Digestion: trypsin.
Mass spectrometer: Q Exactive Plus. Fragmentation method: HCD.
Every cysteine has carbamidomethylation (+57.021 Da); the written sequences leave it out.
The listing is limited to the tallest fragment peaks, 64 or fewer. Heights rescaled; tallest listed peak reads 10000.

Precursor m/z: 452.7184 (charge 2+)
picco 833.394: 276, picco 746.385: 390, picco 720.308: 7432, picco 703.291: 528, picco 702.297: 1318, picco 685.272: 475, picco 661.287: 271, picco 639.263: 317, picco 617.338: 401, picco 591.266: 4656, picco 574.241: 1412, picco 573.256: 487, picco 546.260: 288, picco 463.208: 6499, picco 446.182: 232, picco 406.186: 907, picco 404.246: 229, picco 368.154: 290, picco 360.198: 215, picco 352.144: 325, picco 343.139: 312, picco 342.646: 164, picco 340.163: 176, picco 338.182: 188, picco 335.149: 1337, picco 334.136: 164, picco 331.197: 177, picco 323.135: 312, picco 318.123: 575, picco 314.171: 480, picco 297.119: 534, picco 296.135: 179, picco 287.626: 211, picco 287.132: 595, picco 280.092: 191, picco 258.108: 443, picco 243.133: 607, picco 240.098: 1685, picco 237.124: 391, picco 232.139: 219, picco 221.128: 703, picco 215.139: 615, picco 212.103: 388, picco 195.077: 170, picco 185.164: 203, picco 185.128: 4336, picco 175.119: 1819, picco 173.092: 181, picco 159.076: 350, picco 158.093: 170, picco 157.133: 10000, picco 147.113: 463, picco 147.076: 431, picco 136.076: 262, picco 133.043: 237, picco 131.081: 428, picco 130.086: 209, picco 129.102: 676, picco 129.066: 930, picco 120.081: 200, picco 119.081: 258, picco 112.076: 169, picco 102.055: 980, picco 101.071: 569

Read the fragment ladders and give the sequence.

The neutral mass calculated from the precursor m/z 452.7184 and charge 2+ is 903.422 Da.

y ions, from the C-terminus, starting at water plus a proton (19.018):
y1 175.119: +156.101 = R
y2 335.149: +160.030 = C(+57.02)
y3 406.186: +71.037 = A
y4 463.208: +57.022 = G
y5 591.266: +128.058 = Q
y6 720.308: +129.042 = E
y7 833.394: +113.086 = L/I
Gap between the last y ion and the whole peptide (MH+): 71.04 = A

b-ion series, N-terminus onward, starting at 1.007 (a proton):
b2 185.128: +184.121 = a gap that may be A + L/I (this step gives no order)
b3 314.171: +129.043 = E

The match is ALEQGACR (calculated mass 903.423 Da). The masses do not tell L from I, so that choice is not read from the ladders.

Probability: 99%
Peak labels: 175.12 [y(1)], 335.15 [y(2)], 406.19 [y(3)], 463.21 [y(4)], 591.27 [y(5)], 296.14 [y(5)²⁺], 720.31 [y(6)], 833.39 [y(7)], 185.13 [b(2)], 314.17 [b(3)], 158.09 [y(1)-NH3], 318.12 [y(2)-NH3], 446.18 [y(4)-NH3], 574.24 [y(5)-NH3], 287.63 [y(5)-NH3²⁺], 702.30 [y(6)-H2O], 352.14 [y(6)-NH3²⁺], 157.13 [a(2)], 129.07 [int(GA)], 215.14 [int(LE-CO)], 240.10 [int(EQ-H2O)], 243.13 [int(LE)], 258.11 [int(EQ)], 101.07 [Q immonium], 102.06 [E immonium], 133.04 [C(cam) immonium]